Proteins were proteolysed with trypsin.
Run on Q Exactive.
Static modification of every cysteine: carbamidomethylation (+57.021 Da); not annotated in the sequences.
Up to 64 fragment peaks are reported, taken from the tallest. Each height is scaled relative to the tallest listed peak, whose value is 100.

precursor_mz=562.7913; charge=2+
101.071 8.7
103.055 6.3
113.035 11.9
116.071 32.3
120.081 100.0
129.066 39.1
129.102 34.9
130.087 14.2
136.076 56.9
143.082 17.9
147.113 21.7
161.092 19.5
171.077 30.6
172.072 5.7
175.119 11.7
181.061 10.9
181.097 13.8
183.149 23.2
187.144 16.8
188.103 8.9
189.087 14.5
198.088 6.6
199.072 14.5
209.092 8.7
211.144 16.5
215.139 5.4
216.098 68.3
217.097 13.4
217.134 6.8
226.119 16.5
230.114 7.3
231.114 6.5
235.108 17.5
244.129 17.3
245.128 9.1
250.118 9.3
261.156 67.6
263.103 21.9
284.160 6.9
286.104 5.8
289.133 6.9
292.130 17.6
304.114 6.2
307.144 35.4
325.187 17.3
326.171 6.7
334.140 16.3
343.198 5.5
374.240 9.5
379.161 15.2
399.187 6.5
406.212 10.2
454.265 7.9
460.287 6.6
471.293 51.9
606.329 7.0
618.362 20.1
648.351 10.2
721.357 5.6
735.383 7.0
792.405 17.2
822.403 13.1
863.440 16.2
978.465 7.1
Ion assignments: 147.113 (y1 +K) | 261.156 (y2 +N) | 374.240 (y3 +I) | 471.293 (y4 +P) | 618.362 (y5 +F) | 216.098 (b2 +TN) | 379.161 (b3 +Y) | 978.465 (b8) | 129.102 (y1-H2O) | 130.087 (y1-NH3) | 244.129 (y2-NH3) | 454.265 (y4-NH3) | 198.088 (b2-H2O) | 199.072 (b2-NH3) | 188.103 (a2) | 183.149 (int PI-CO) | 211.144 (int PI) | 217.134 (int FP-CO) | 245.128 (int FP) | 292.130 (int YQ) | 325.187 (int PIN) | 101.071 (immonium Q) | 120.081 (immonium F) | 136.076 (immonium Y)
Proposed sequence: TNYQFPINK
Posterior probability: 99%
Chemical formula: C52H77N13O15 | Calculated mass: 1123.5662 Da | Precursor mass error: +1.6 ppm | Intensity explained: 54% | Bonds covered: 7 of 8 | Neutral mass: 1123.568 Da | Order not fixed by the main ion series: T1-N2